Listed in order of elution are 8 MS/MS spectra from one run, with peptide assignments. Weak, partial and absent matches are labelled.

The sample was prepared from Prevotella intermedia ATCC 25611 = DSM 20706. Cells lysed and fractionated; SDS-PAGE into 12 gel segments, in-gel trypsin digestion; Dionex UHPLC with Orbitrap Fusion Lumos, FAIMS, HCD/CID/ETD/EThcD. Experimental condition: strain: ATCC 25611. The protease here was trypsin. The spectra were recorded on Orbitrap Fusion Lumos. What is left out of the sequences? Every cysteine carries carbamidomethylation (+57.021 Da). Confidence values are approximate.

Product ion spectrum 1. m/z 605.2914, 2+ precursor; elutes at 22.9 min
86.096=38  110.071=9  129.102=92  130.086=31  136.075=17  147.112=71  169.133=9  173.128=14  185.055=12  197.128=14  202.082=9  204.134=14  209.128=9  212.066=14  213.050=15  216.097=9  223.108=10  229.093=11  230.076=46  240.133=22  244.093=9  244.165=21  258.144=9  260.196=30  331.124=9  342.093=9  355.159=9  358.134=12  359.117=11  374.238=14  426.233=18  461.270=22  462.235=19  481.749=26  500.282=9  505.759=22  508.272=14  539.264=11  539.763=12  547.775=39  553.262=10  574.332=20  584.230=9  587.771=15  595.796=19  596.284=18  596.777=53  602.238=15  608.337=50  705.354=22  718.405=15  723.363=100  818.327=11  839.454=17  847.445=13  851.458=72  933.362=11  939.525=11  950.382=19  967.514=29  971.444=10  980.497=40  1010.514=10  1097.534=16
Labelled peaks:
| m/z | ion |
|---|---|
| 147.112 | y1 |
| 260.196 | y2 |
| 374.238 | y3 |
| 461.270 | y4 |
| 608.337 | y5 |
| 723.363 | y6 |
| 851.458 | y7 |
| 426.233 | y7^2 |
| 980.497 | y8 |
| 547.775 | y9^2 |
| 230.076 | b2 |
| 359.117 | b3 |
| 602.238 | b5 |
| 950.382 | b8 |
| 129.102 | y1-H2O |
| 130.086 | y1-NH3 |
| 705.354 | y6-H2O |
| 481.749 | y8-H2O^2 |
| 539.264 | y9-NH3^2 |
| 212.066 | b2-H2O |
| 213.050 | b2-NH3 |
| 342.093 | b3-NH3 |
| 584.230 | b5-H2O |
| 818.327 | b7-H2O |
| 933.362 | b8-NH3 |
| 202.082 | a2 |
| 331.124 | a3 |
| 596.284 | precursor-H2O^2 |
| 596.777 | precursor-NH3^2 |
| 216.097 | int(NE-CO) |
| 240.133 | int(EK-H2O) |
| 244.093 | int(NE) |
| 258.144 | int(EK) |
| 462.235 | int(FSNL) |
| 86.096 | Imm-L/I |
| 539.763 | y9-NH3^2 iso1 |
Peptide matches: {"N(deam)NEKDFSNLK": "98%"}
Measured neutral mass: 1208.568 Da

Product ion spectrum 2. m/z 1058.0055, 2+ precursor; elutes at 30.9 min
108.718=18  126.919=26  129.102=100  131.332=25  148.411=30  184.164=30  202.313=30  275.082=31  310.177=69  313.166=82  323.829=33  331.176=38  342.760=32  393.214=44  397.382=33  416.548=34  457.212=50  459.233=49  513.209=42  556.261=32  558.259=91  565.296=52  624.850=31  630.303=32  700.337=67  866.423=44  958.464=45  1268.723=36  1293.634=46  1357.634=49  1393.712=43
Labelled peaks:
| m/z | ion |
|---|---|
| 310.177 | y2 |
| 457.212 | y3 |
| 558.259 | y4 |
| 700.337 | y6 |
| 1357.634 | y12 |
| 331.176 | b2 |
| 459.233 | b3 |
| 958.464 | b8 |
| 129.102 | y1-H2O |
| 393.214 | y3-CH4SO |
| 565.296 | y5-CH4SO |
| 866.423 | y8-CH4SO |
| 1293.634 | y12-CH4SO |
| 313.166 | b2-H2O |
Peptide matches: {"KW(ox)QAEVEALNTEAATM(ox)YK": "40%"}
Measured neutral mass: 2113.996 Da

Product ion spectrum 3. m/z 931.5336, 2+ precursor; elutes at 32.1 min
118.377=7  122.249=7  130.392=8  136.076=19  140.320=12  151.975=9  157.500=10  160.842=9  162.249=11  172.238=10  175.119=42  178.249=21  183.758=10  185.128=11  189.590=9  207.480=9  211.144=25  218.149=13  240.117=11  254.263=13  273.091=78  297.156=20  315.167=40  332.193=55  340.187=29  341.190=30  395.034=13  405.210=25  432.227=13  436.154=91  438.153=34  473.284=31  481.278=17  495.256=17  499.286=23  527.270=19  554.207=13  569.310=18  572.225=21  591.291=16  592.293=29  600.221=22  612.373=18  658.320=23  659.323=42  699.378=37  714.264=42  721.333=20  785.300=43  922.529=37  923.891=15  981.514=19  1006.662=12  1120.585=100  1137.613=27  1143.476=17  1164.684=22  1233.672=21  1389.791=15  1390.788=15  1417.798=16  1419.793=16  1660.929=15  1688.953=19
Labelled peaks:
| m/z | ion |
|---|---|
| 175.119 | y1 |
| 473.284 | y4 |
| 699.378 | y6 |
| 1137.613 | y10 |
| 569.310 | y10^2 |
| 315.167 | b3 |
| 499.286 | b5 |
| 612.373 | b6 |
| 1389.791 | b13 |
| 1120.585 | y10-NH3 |
| 1233.672 | y11-NH3 |
| 1417.798 | y13-NH3 |
| 297.156 | b3-H2O |
| 481.278 | b5-H2O |
| 922.529 | precursor-H2O^2 |
| 1390.788 | b13 iso1 |
Peptide matches: {"VSQLALLPQGRPEAAK(fo)R": "40%"}
Measured neutral mass: 1861.053 Da

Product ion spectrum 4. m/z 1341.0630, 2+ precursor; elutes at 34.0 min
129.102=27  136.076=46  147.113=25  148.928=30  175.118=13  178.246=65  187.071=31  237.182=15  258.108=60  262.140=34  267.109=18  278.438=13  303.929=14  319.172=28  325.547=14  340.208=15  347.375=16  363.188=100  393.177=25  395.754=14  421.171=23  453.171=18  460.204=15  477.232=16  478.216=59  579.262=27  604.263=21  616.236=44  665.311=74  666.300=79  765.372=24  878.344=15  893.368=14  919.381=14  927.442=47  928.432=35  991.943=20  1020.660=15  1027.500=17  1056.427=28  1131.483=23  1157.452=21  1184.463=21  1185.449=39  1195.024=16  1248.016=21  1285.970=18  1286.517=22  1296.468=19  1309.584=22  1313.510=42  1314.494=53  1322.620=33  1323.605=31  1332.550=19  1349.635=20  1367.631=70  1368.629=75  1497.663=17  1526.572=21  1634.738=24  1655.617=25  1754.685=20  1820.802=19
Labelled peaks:
| m/z | ion |
|---|---|
| 147.113 | y1 |
| 262.140 | y2 |
| 363.188 | y3 |
| 478.216 | y4 |
| 579.262 | y5 |
| 666.300 | y6 |
| 765.372 | y7 |
| 928.432 | y8 |
| 1027.500 | y9 |
| 1368.629 | y12 |
| 1497.663 | y13 |
| 1634.738 | y14 |
| 1820.802 | y16 |
| 1248.016 | y21^2 |
| 187.071 | b2 |
| 258.108 | b3 |
| 421.171 | b4 |
| 1184.463 | b10 |
| 1313.510 | b11 |
| 129.102 | y1-H2O |
| 460.204 | y4-H2O |
| 1296.468 | b11-NH3 |
| 393.177 | a4 |
| 1332.550 | precursor-NH3^2 |
| 267.109 | int(EH) |
| 453.171 | int(GEHE) |
| 604.263 | int(PDEVY) |
| 136.076 | Imm-Y |
Peptide matches: {"GEAYYNYGEHEPDEVYVSTN(deam)TDK": "65%"}
Measured neutral mass: 2680.111 Da

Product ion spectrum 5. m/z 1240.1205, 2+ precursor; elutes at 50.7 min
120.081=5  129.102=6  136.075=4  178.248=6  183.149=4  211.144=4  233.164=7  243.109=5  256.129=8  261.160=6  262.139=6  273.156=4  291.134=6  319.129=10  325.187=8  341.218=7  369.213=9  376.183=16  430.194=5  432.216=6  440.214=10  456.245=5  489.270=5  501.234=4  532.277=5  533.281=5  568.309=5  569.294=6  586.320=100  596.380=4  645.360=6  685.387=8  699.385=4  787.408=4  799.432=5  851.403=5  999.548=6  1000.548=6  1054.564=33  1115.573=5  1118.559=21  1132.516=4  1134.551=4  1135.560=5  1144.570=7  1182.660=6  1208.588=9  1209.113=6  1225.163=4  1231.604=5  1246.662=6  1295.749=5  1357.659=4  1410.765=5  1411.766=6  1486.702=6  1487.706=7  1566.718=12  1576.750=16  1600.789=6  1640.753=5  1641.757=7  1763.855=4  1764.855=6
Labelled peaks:
| m/z | ion |
|---|---|
| 262.139 | y2 |
| 376.183 | y3 |
| 489.270 | y4 |
| 586.320 | y5 |
| 685.387 | y6 |
| 799.432 | y7 |
| 999.548 | y9 |
| 1357.659 | y12 |
| 1486.702 | y13 |
| 261.160 | b2 |
| 129.102 | y1-H2O |
| 568.309 | y5-H2O |
| 569.294 | y5-NH3 |
| 233.164 | a2 |
| 256.129 | int(PTG) |
| 325.187 | int(PLN) |
| 369.213 | int(PTGL) |
| 430.194 | int(DSLN) |
| 440.214 | int(PLND) |
| 532.277 | int(PTGLY) |
| 645.360 | int(PTGLYL) |
| 120.081 | Imm-F |
| 136.075 | Imm-Y |
| 533.281 | int(PTGLY) iso1 |
| 1000.548 | y9 iso1 |
| 1487.706 | y13 iso1 |
Peptide matches: {"FLSPTGLYLENEDSLNVPLNDK with an M+1 precursor": "25%", "FLSPTGLYLEN(deam)EDSLNVPLNDK": "20%"}
Measured neutral mass: 2478.226 Da (M+1 peak)

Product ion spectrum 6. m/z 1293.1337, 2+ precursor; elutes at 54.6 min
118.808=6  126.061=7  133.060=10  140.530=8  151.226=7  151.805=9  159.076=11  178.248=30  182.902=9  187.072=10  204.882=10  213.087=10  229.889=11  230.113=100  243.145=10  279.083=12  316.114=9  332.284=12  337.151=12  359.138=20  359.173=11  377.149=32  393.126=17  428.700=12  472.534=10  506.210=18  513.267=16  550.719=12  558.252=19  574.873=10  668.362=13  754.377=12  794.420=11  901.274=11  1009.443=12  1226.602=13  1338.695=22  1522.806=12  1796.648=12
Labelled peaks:
| m/z | ion |
|---|---|
| 133.060 | y1 |
| 230.113 | y2 |
| 377.149 | y3 |
| 187.072 | b2 |
| 316.114 | b3 |
| 558.252 | b5 |
| 754.377 | b7 |
| 1338.695 | b13 |
| 213.087 | y2-NH3 |
| 359.138 | y3-H2O |
| 159.076 | a2 |
| 243.145 | int(NK) |
| 279.083 | int(MM(ox)) |
| 359.173 | int(LNM) |
| 393.126 | int(NMM(ox)) |
| 506.210 | int(LNMM(ox)) |
Peptide matches: {"DAENKPVEGTAILGQVDILNMM(ox)PN": "85%"}
Measured neutral mass: 2584.253 Da

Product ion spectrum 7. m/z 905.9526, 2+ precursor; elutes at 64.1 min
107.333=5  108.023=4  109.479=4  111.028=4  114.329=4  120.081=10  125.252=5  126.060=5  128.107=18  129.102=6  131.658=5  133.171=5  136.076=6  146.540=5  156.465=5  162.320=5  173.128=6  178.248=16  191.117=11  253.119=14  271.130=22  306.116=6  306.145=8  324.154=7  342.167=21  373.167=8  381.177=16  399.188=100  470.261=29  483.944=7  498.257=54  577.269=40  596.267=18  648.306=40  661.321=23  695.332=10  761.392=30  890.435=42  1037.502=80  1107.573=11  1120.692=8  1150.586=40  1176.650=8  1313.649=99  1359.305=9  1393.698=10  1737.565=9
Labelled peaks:
| m/z | ion |
|---|---|
| 577.269 | y5 |
| 648.306 | y6 |
| 761.392 | y7 |
| 890.435 | y8 |
| 1037.502 | y9 |
| 1150.586 | y10 |
| 1313.649 | y11 |
| 271.130 | b2 |
| 342.167 | b3 |
| 399.188 | b4 |
| 498.257 | b5 |
| 661.321 | b6 |
| 253.119 | b2-H2O |
| 324.154 | b3-H2O |
| 381.177 | b4-H2O |
| 128.107 | a1 |
| 470.261 | a5 |
| 120.081 | Imm-F |
| 136.076 | Imm-Y |
Peptide matches: {"(ac)-LDAGVYLFELASSNNR": "85%"}
Measured neutral mass: 1809.891 Da

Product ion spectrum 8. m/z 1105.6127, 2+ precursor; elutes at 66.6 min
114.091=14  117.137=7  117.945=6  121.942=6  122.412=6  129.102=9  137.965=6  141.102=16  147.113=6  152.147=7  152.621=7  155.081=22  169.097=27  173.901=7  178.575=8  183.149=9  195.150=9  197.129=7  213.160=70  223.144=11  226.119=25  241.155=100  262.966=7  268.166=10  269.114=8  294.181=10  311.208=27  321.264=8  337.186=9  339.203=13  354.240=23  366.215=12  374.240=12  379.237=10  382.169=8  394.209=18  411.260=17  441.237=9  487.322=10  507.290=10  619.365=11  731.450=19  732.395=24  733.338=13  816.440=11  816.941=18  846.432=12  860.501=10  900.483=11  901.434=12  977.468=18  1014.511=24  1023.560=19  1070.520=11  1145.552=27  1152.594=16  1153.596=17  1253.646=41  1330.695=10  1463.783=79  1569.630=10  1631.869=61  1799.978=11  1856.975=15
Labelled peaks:
| m/z | ion |
|---|---|
| 147.113 | y1 |
| 374.240 | y4 |
| 487.322 | y5 |
| 731.450 | y7 |
| 860.501 | y8 |
| 1023.560 | y9 |
| 1152.594 | y10 |
| 1253.646 | y11 |
| 1463.783 | y13 |
| 732.395 | y13^2 |
| 1631.869 | y15 |
| 816.440 | y15^2 |
| 1799.978 | y17 |
| 900.483 | y17^2 |
| 1856.975 | y18 |
| 241.155 | b2 |
| 354.240 | b3 |
| 411.260 | b4 |
| 129.102 | y1-H2O |
| 223.144 | b2-H2O |
| 114.091 | a1 |
| 213.160 | a2 |
| 141.102 | int(PA-CO) |
| 155.081 | int(GP) |
| 169.097 | int(PA) |
| 226.119 | int(GPA) |
| 268.166 | int(IGP) |
| 337.186 | int(PAPA) |
| 339.203 | int(IGPA) |
| 379.237 | int(PAPI) |
| 441.237 | int(PITE) |
| 733.338 | int(PITEYE) |
| 816.941 | y15^2 iso1 |
| 1153.596 | y10 iso1 |
Peptide matches: {"(ac)-VVIGPAPAPITEYELMIAGVK": "85%"}
Measured neutral mass: 2209.211 Da